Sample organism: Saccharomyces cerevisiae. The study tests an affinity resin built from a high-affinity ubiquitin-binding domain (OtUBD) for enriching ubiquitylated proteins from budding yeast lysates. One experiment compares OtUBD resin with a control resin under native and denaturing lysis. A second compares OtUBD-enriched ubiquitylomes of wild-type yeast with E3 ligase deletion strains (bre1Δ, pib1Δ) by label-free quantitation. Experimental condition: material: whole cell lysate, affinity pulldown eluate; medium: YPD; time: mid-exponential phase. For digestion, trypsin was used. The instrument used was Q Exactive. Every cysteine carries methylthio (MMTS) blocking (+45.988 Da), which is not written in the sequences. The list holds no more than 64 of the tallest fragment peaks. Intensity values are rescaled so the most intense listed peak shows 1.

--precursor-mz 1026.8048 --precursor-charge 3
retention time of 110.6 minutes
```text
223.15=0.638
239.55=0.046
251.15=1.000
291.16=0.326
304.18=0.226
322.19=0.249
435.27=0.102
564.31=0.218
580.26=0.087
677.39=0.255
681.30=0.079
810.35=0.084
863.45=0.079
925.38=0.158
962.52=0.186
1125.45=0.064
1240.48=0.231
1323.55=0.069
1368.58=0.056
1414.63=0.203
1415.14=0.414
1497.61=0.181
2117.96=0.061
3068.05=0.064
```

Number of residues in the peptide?
Residues: 28.

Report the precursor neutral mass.
3077.393 Da, where the mass equals 3 times (m/z − 1.00728).

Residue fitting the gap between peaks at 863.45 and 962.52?
A difference of 99.07 is observed; it matches valine (V), residue mass 99.07.

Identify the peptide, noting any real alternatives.
HLALEIGEVYNDQVEKDAEDETSSDGSK
Certainty: 99%
Runners-up: nothing close

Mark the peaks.
mz,ion
291.16,y3
580.26,y6
681.30,y7
810.35,y8
925.38,y9
1125.45,y11
1240.48,y12
1368.58,y13
1497.61,y14
1414.63,y26++
251.15,b2
322.19,b3
435.27,b4
564.31,b5
677.39,b6
863.45,b8
962.52,b9
304.18,b3-H2O
223.15,a2
1415.14,y26++ 13C

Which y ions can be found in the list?
y3, y6, y7, y8, y9, y11, y12, y13, y14 and y26.

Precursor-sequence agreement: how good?
Calculated m/z: 1026.8056; error: -0.8 ppm.

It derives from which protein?
26S proteasome regulatory subunit RPN1 (RPN1, P38764), residues 156 to 183.

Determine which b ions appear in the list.
b2, b3, b4, b5, b6, b8 and b9.